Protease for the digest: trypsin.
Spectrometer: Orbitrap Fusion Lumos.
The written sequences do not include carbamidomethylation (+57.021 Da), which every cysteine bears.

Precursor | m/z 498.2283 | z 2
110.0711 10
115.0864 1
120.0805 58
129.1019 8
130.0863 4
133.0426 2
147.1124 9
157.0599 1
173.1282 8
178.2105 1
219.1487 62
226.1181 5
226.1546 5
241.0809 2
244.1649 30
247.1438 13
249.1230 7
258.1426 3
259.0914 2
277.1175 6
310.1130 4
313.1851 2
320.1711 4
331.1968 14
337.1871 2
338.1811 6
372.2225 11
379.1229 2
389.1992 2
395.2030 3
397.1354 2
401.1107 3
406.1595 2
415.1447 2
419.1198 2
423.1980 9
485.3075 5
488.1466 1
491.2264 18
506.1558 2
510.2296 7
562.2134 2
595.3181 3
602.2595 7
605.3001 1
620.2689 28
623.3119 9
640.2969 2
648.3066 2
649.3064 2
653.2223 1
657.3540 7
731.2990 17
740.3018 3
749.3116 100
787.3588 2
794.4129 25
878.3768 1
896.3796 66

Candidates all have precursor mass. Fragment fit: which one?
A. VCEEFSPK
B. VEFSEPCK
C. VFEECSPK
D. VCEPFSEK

C.

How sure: 0.99
Fragment annotation: y6 749.31, y7 896.38, a2 219.15, immonium F 120.08, y2 244.16, y5 620.27, y4 491.23, y6-H2O 731.30, y3 331.20, b2 247.14, y1 147.11, y1-H2O 129.10, internal FE-CO 249.12, y5-H2O 602.26, internal FE 277.12, y2-H2O 226.15, y1-NH3 130.09, internal EEC-H2O 401.11, internal EEC 419.12, internal EECS 506.16, internal FEE 406.16, immonium C(cam) 133.04, internal EE 259.09, y3-H2O 313.19, internal EE-H2O 241.08, y7-H2O 878.38